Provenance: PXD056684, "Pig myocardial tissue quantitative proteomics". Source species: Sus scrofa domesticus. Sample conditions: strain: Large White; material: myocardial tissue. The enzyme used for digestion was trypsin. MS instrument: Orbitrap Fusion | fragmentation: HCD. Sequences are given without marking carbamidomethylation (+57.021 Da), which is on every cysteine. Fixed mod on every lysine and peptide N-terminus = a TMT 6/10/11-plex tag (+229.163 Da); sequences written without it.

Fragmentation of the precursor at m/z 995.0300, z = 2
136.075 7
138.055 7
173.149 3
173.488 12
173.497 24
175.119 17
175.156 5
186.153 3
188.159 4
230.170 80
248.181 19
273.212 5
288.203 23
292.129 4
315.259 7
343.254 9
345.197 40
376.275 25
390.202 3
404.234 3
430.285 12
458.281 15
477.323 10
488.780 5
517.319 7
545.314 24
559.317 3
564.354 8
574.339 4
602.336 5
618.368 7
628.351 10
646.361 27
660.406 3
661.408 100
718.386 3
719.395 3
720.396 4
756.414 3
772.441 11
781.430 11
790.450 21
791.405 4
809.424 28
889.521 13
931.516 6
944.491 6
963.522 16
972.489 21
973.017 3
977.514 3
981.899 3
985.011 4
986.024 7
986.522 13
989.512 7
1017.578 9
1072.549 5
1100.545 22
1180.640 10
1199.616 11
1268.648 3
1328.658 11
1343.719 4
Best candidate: DLSTYYQVEPSTK
Confidence: 99%
Mods: only the fixed ones
Mass error: -2.7 ppm
Share of listed intensity explained: 71%
Order not fixed by the main ion series: none
Explained peaks: 136.075 (immonium Y), 230.170 (tag ion), 292.129 (int(YQ)), 345.197 (b1), 376.275 (y1), 430.285 (a2), 458.281 (b2), 477.323 (y2), 517.319 (a3), 545.314 (b3), 564.354 (y3), 618.368 (a4), 628.351 (b4-H2O), 646.361 (b4), 661.408 (y4), 772.441 (y5-H2O), 781.430 (a5), 790.450 (y5), 809.424 (b5), 889.521 (y6), 944.491 (a6), 972.489 (b6), 986.024 (parent-H2O²⁺), 986.522 (parent-NH3²⁺), 1017.578 (y7), 1072.549 (a7), 1100.545 (b7), 1180.640 (y8), 1199.616 (b8), 1328.658 (b9)